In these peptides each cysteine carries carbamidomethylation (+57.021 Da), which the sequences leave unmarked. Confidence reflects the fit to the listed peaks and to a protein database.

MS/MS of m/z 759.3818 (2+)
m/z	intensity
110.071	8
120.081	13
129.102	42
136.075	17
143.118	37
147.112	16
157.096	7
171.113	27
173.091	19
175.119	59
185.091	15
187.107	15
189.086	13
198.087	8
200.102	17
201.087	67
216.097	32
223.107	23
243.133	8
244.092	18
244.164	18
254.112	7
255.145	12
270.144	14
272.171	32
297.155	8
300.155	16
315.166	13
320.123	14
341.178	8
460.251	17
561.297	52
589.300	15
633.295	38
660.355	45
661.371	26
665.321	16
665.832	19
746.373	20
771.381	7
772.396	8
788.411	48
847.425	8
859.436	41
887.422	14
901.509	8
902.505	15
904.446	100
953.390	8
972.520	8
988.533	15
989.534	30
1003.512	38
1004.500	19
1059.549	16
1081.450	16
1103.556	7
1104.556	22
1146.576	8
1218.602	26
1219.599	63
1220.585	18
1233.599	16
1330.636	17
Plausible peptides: {"AEVSQVGTISANADR": "99%"}
Calculated mass: 1516.7481 Da | Matched intensity: 30% | Cleavages seen: 8 of 14 | Taxon: Phaeodactylum tricornutum
Annotated peaks: 904.45 y9, 201.09 b2, 175.12 y1, 633.30 y6, 1003.51 y10, 1218.60 y12, 746.37 y7, 173.09 a2, 300.16 b3, 887.42 y9-17, 315.17 VSQ internal, 847.43 y8, 297.16 VSQ-18 internal

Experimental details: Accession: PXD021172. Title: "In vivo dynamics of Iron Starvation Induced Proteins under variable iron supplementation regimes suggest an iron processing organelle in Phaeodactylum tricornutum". The sample originates from Phaeodactylum tricornutum. Recorded for this sample: material: cells. Proteolysis: trypsin. Mass spectrometer: Q Exactive Plus.